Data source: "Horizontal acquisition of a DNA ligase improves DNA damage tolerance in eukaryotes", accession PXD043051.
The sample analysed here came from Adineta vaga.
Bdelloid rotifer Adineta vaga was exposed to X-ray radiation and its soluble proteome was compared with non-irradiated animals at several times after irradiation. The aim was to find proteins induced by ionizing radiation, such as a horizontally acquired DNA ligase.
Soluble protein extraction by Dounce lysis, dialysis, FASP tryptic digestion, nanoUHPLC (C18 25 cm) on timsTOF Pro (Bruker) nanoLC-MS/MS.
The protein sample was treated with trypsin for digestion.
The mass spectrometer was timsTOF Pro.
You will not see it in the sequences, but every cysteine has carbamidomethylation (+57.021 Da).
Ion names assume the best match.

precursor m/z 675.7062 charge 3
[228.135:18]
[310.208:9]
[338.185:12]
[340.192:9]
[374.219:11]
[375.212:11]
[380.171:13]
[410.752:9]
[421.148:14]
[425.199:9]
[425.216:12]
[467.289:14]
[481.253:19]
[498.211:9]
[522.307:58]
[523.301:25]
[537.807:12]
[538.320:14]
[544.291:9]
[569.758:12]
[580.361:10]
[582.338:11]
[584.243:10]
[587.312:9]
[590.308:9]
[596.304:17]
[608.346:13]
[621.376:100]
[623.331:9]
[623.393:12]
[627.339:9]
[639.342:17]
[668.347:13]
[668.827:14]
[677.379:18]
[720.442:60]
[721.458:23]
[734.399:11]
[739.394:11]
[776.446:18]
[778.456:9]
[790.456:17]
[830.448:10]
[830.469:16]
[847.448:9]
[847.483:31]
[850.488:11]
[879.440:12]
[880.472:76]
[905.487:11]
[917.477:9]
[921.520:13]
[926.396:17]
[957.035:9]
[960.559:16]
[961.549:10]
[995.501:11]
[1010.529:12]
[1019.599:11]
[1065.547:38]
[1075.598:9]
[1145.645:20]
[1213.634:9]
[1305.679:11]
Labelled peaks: {"338.185": "y2+", "522.307": "y4+", "621.376": "y5+", "720.442": "y6+", "880.472": "y7+", "1065.547": "y10+", "677.379": "b6+", "790.456": "b7+", "847.483": "b8+", "960.559": "b9+", "537.807": "b11++", "1145.645": "b12+", "1305.679": "b13+", "830.448": "b8-NH3+", "917.477": "b18-NH3++", "228.135": "int(NL)", "380.171": "int(QHN)"}
Putative IDs:
1. IALQHNLGLGGACVVAIYR (confidence 0.99)
Chemical formula: C90H149N27O24S
Monoisotopic mass: 2024.0990 Da
Error: -1.1 ppm
Share of listed intensity explained: 48%
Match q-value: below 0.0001
Observed mass: 2024.097 Da
Residues the ladder does not order: I1-N6, A16-I17, Y18-R19